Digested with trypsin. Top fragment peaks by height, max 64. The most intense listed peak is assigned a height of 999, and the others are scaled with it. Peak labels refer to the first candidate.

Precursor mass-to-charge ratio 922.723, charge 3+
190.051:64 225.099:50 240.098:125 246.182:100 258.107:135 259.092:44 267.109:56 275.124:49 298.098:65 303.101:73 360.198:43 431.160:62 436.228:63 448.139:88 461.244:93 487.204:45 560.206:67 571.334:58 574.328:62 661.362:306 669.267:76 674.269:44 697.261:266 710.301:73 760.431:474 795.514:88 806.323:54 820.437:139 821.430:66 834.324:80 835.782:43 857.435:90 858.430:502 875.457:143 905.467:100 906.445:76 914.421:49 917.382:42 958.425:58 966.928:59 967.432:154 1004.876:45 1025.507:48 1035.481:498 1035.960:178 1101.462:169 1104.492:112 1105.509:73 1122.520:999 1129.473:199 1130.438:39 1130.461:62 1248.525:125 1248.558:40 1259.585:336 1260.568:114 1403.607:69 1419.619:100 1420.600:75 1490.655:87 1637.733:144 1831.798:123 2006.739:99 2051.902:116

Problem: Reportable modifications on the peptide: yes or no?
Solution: Yes, it carries acetylation on the N-terminus, carbamidomethylation on C12 and carbamidomethylation on C15.

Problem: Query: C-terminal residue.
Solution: Arginine, symbol R.

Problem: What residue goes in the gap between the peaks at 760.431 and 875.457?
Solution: The gap comes to 115.026. The residue that fits is aspartate (D), residue mass 115.027.

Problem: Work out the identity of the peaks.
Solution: 360.198 y3; 461.244 y4; 574.328 y5; 661.362 y6; 760.431 y7; 875.457 y8; 1035.481 y9; 1122.520 y10; 1259.585 y11; 1419.619 y12; 710.301 y12++; 1490.655 y13; 1637.733 y14; 1831.798 y16; 966.928 y17++; 303.101 b2; 431.160 b3; 560.206 b4; 697.261 b5; 834.324 b6; 674.269 b11++; 2006.739 b16; 857.435 y8-H2O; 858.430 y8-NH3; 1104.492 y10-H2O; 1105.509 y10-NH3; 958.425 y17-NH3++; 2051.902 y18-H2O; 669.267 a5; 806.323 a6; 225.099 internal HS; 240.098 internal EQ-H2O; 258.107 internal EQ; 267.109 internal EH; 275.124 internal HH; 298.098 internal C(cam)H

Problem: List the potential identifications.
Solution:
#1 (ac)-MEQEHHTGHFAC(cam)HSC(cam)DVSLTGQR | confident, 99%

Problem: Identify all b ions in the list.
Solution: b2, b3, b4, b5, b6, b11 and b16.

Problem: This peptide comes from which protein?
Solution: LIMPETin (B1AAM6), residues 275 to 297 (shared; other genes: 1).